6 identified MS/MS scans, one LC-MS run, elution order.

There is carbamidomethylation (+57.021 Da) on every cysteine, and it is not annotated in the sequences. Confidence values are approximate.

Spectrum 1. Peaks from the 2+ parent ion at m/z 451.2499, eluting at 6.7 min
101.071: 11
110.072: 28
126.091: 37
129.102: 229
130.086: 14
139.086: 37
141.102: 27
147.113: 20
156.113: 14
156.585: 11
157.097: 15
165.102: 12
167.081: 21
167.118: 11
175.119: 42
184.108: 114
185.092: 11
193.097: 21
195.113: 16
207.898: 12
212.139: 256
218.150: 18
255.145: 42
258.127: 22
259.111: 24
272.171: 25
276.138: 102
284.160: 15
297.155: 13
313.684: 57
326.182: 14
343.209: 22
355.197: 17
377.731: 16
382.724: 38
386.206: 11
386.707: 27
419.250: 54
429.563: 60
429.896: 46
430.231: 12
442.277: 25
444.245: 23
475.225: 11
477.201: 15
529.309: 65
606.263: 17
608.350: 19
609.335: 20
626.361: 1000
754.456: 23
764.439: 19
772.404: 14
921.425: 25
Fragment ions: 157.097 = int. PS-CO | 167.081 = int. PS-H2O | 175.119 = y_1 | 185.092 = int. PS | 212.139 = b_2-CH4SO | 255.145 = y_2-NH3 | 258.127 = b_2-H2O | 259.111 = b_2-NH3 | 272.171 = y_2 | 276.138 = b_2 | 284.160 = int. PSV | 313.684 = y_6 2+ | 326.182 = y_3-NH3 | 343.209 = y_3 | 355.197 = int. PSVA | 377.731 = y_7 2+ | 419.250 = parent-CH4SO 2+ | 442.277 = y_4 | 529.309 = y_5 | 608.350 = y_6-H2O | 609.335 = y_6-NH3 | 626.361 = y_6 | 754.456 = y_7
Top candidate: M(ox)KPSVAPR (very high, 99%)

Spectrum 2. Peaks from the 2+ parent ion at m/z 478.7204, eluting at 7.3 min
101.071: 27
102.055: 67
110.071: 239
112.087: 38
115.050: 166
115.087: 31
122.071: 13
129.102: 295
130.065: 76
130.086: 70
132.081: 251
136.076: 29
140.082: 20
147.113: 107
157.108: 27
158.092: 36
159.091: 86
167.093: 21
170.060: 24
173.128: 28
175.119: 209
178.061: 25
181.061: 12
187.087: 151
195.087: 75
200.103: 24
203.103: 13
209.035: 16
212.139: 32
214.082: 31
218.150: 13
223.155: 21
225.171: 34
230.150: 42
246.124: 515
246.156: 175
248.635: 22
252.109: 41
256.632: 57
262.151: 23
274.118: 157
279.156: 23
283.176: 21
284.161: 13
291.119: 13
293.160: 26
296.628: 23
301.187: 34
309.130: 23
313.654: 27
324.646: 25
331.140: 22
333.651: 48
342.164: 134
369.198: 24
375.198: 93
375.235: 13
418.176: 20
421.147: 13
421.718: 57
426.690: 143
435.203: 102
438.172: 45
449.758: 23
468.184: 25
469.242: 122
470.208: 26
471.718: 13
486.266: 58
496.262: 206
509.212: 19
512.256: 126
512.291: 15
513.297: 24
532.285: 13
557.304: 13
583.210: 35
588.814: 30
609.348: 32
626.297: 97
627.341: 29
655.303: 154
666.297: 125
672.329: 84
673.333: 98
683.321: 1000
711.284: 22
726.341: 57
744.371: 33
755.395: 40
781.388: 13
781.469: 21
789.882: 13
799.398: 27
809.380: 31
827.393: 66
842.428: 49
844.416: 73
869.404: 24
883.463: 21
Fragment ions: 102.055 = immonium E | 110.071 = immonium H | 112.087 = immonium R-NH3 | 157.108 = y_1-H2O | 158.092 = y_1-NH3 | 159.091 = immonium W | 175.119 = y_1 | 246.124 = a_2 | 246.156 = y_2 | 252.109 = int. NH | 256.632 = y_4 2+ | 274.118 = b_2 | 309.130 = int. GNH | 313.654 = y_5 2+ | 331.140 = b_3 | 333.651 = y_6-NH3 2+ | 342.164 = y_6 2+ | 375.198 = y_3 | 426.690 = y_7-NH3 2+ | 435.203 = y_7 2+ | 438.172 = int. GNHE | 470.208 = parent-NH3 2+ | 512.256 = y_4 | 626.297 = y_5 | 666.297 = y_6-NH3 | 683.321 = y_6 | 711.284 = b_6 | 869.404 = y_7
Top candidate: SWGNHEAR (very high, 99%)

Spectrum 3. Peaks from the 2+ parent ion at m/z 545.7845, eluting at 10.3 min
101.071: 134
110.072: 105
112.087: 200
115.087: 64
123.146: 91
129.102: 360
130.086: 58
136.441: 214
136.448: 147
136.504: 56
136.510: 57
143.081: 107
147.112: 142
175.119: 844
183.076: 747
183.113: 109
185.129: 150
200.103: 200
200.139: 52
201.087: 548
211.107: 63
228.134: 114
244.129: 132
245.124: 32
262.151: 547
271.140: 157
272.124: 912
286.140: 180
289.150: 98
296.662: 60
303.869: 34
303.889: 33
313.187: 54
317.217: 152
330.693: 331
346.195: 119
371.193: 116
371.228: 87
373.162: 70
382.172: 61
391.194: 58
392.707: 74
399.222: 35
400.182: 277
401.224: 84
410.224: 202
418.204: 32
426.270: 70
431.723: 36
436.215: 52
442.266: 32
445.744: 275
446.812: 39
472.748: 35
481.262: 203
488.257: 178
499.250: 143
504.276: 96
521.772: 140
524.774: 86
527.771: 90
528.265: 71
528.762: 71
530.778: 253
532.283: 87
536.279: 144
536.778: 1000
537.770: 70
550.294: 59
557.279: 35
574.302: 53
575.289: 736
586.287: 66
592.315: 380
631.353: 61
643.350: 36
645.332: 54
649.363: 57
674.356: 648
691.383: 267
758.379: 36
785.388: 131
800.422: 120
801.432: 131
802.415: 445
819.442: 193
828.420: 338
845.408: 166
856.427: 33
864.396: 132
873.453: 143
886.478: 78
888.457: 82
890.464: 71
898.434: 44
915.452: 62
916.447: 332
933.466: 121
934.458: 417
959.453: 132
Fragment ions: 101.071 = immonium Q | 112.087 = immonium R-NH3 | 115.087 = int. AA-CO | 143.081 = int. AA | 175.119 = y_1 | 183.076 = b_2-H2O | 200.103 = int. AQ | 200.139 = int. QV-CO | 201.087 = b_2 | 228.134 = int. QV | 244.129 = a_3 | 271.140 = int. AAQ | 272.124 = b_3 | 296.662 = y_5 2+ | 346.195 = y_6 2+ | 382.172 = b_4-H2O | 400.182 = b_4 | 401.224 = y_3-NH3 | 410.224 = y_7 2+ | 418.204 = int. SSSR | 445.744 = y_8 2+ | 472.748 = y_9-NH3 2+ | 481.262 = y_9 2+ | 488.257 = y_4-NH3 | 499.250 = b_5 | 536.778 = parent-H2O 2+ | 574.302 = y_5-H2O | 575.289 = y_5-NH3 | 586.287 = b_6 | 592.315 = y_5 | 674.356 = y_6-NH3 | 691.383 = y_6 | 801.432 = y_7-H2O | 802.415 = y_7-NH3 | 819.442 = y_7 | 873.453 = y_8-NH3 | 888.457 = a_9 | 898.434 = b_9-H2O | 916.447 = b_9
Top candidate: (ac)-SAAQVSSSRR (very high, 98%)

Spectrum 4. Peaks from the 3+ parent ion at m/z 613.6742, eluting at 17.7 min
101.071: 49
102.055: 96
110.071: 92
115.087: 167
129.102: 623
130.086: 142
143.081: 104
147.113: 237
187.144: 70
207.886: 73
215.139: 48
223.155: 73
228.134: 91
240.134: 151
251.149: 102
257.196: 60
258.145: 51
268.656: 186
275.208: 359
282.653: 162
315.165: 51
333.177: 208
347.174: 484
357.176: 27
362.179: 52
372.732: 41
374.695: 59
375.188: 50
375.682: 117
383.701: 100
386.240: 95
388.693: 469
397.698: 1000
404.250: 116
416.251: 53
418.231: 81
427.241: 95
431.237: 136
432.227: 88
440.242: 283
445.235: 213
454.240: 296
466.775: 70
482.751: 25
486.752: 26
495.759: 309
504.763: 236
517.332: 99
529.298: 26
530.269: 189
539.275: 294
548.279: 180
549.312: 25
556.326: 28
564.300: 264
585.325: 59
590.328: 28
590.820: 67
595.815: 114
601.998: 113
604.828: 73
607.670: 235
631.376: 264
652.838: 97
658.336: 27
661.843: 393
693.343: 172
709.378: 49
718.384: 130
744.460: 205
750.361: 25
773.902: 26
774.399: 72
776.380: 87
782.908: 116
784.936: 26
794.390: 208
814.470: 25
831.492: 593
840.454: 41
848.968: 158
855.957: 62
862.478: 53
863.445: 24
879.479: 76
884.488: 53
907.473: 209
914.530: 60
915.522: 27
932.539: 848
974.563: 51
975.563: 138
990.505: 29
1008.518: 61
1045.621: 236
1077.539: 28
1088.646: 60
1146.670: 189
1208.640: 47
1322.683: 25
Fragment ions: 101.071 = immonium Q | 102.055 = immonium E | 110.071 = immonium H | 115.087 = a_2 | 129.102 = y_1-H2O | 130.086 = y_1-NH3 | 143.081 = b_2 | 147.113 = y_1 | 187.144 = int. TL-CO | 215.139 = int. TL | 228.134 = int. LN | 240.134 = int. EK-H2O | 257.196 = y_2-H2O | 258.145 = int. EK | 275.208 = y_2 | 282.653 = b_5 2+ | 315.165 = int. SLN | 347.174 = b_6 2+ | 357.176 = int. NLE | 372.732 = y_6 2+ | 386.240 = y_3-H2O | 388.693 = b_7-H2O 2+ | 397.698 = b_7 2+ | 404.250 = y_3 | 416.251 = y_7 2+ | 427.241 = b_4 | 445.235 = b_8-H2O 2+ | 454.240 = b_8 2+ | 466.775 = y_8 2+ | 495.759 = b_9-H2O 2+ | 504.763 = b_9 2+ | 517.332 = y_4 | 539.275 = b_10-H2O 2+ | 548.279 = b_10 2+ | 564.300 = b_5 | 595.815 = b_11-H2O 2+ | 607.670 = parent-H2O 3+ | 631.376 = y_5 | 652.838 = b_12-H2O 2+ | 661.843 = b_12 2+ | 693.343 = b_6 | 709.378 = b_13-H2O 2+ | 718.384 = b_13 2+ | 744.460 = y_6 | 773.902 = b_14-H2O 2+ | 774.399 = b_14-NH3 2+ | 776.380 = b_7-H2O | 782.908 = b_14 2+ | 784.936 = y_13 2+ | 794.390 = b_7 | 814.470 = y_7-NH3 | 831.492 = y_7 | 840.454 = y_14-NH3 2+ | 848.968 = y_14 2+ | 879.479 = a_8 | 884.488 = y_15 2+ | 907.473 = b_8 | 914.530 = y_8-H2O | 932.539 = y_8 | 990.505 = b_9-H2O | 1008.518 = b_9 | 1045.621 = y_9 | 1077.539 = b_10-H2O | 1146.670 = y_10 | 1208.640 = b_11 | 1322.683 = b_12
Top candidate: AAQRHETLTSLNLEKK (very high, 99%)

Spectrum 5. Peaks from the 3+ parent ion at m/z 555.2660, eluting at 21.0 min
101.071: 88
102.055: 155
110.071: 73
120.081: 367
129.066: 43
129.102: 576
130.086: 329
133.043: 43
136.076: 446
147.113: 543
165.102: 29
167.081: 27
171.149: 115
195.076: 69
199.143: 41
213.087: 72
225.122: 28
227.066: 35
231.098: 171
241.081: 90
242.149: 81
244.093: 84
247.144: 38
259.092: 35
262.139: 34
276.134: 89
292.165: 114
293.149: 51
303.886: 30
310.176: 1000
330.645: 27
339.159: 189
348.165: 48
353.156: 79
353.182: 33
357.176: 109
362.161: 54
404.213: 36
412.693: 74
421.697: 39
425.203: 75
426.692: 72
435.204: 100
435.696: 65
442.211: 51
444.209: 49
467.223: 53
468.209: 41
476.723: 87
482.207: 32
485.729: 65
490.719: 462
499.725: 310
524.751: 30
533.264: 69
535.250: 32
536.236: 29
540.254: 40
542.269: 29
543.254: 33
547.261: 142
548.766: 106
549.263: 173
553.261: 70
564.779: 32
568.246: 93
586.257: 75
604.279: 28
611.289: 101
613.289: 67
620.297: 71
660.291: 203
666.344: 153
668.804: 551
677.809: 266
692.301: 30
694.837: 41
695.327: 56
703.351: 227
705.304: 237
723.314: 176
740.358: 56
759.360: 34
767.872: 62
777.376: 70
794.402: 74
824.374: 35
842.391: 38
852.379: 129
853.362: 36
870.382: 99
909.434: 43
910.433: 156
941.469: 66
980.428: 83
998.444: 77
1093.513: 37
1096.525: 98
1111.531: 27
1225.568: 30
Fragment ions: 101.071 = immonium Q | 102.055 = a_1 | 110.071 = immonium H | 120.081 = immonium F | 129.102 = y_1-H2O | 130.086 = y_1-NH3 | 136.076 = immonium Y | 147.113 = y_1 | 231.098 = a_2 | 241.081 = b_2-H2O | 242.149 = int. QL | 244.093 = int. QD | 259.092 = b_2 | 276.134 = int. FQ | 292.165 = y_2-H2O | 293.149 = y_2-NH3 | 310.176 = y_2 | 353.156 = b_6-H2O 2+ | 357.176 = int. LQD | 362.161 = b_6 2+ | 425.203 = y_3 | 426.692 = b_7-H2O 2+ | 435.696 = b_7 2+ | 490.719 = b_8-H2O 2+ | 499.725 = b_8 2+ | 535.250 = y_4-H2O | 536.236 = y_4-NH3 | 547.261 = b_9-H2O 2+ | 549.263 = parent-H2O 3+ | 553.261 = y_4 | 568.246 = b_5-H2O | 586.257 = b_5 | 611.289 = b_10-H2O 2+ | 620.297 = b_10 2+ | 666.344 = y_5 | 668.804 = b_11-H2O 2+ | 677.809 = b_11 2+ | 694.837 = y_11-NH3 2+ | 703.351 = y_11 2+ | 705.304 = b_6-H2O | 723.314 = b_6 | 759.360 = y_12-NH3 2+ | 767.872 = y_12 2+ | 777.376 = y_6-NH3 | 794.402 = y_6 | 842.391 = a_7 | 852.379 = b_7-H2O | 853.362 = b_7-NH3 | 870.382 = b_7 | 941.469 = y_7 | 980.428 = b_8-H2O | 998.444 = b_8 | 1093.513 = b_9-H2O | 1111.531 = b_9
Top candidate: EEGNRHFQLQDYK (very high, 99%)

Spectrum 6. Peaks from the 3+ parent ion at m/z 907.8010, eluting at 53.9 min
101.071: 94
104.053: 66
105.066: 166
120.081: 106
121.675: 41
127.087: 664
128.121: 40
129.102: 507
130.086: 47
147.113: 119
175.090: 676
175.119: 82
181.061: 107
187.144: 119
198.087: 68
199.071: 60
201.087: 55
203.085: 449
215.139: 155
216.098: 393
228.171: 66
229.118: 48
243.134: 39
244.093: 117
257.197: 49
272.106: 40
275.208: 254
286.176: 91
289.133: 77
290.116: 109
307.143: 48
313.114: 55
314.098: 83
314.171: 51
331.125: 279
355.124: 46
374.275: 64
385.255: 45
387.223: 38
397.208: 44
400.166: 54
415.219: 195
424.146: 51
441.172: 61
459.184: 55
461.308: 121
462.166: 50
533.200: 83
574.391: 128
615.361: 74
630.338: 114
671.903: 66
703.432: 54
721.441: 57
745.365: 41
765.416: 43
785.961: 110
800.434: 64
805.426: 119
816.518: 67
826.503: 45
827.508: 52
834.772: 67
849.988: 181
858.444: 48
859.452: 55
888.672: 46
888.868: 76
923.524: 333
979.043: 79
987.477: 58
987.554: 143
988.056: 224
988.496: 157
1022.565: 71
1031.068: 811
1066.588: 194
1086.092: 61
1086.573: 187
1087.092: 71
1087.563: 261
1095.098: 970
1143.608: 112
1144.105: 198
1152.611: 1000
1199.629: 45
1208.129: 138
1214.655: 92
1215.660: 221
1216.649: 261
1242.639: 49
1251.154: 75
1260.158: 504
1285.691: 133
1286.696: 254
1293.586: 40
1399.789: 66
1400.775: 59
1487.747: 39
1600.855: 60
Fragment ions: 101.071 = immonium Q | 104.053 = immonium M | 120.081 = immonium F | 129.102 = y_1-H2O | 130.086 = y_1-NH3 | 147.113 = y_1 | 175.090 = a_2 | 198.087 = int. SQ-H2O | 203.085 = b_2 | 215.139 = int. EL-CO | 216.098 = int. SQ | 228.171 = int. VK | 229.118 = int. EV | 243.134 = int. EL | 244.093 = int. QD | 257.197 = y_2-H2O | 272.106 = b_3-H2O | 275.208 = y_2 | 290.116 = b_3 | 313.114 = int. SQD-H2O | 331.125 = int. SQD | 374.275 = y_3 | 400.166 = b_4-H2O | 461.308 = y_4 | 462.166 = int. MSQD | 533.200 = b_5 | 574.391 = y_5 | 615.361 = y_10 2+ | 671.903 = y_11 2+ | 703.432 = y_6 | 721.441 = y_12 2+ | 785.961 = y_13 2+ | 816.518 = y_7 | 849.988 = y_14 2+ | 923.524 = y_15 2+ | 979.043 = y_16-NH3 2+ | 987.554 = y_16 2+ | 988.056 = y_16 2+ isotope | 1022.565 = y_17-NH3 2+ | 1031.068 = y_17 2+ | 1066.588 = y_18 2+ | 1086.092 = y_19-H2O 2+ | 1095.098 = y_19 2+ | 1143.608 = y_20-H2O 2+ | 1144.105 = y_20-NH3 2+ | 1152.611 = y_20 2+ | 1208.129 = y_21-NH3 2+ | 1216.649 = y_21 2+ | 1251.154 = y_22-H2O 2+ | 1260.158 = y_22 2+
Top candidate: AMSQDGASQFQEVIRQELELSVKK (very high, 99%)

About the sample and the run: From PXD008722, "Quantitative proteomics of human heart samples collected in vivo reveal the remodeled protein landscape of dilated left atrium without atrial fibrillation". The sample was sourced from Homo sapiens. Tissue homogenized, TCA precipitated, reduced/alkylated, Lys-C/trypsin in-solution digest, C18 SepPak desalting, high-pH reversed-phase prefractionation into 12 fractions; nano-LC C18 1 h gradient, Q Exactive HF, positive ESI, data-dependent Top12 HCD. Sample conditions: material: right atrium biopsy; clinical group: mitral valve regurgitation; fraction: 1. Cleaved with trypsin. Fragmented by HCD.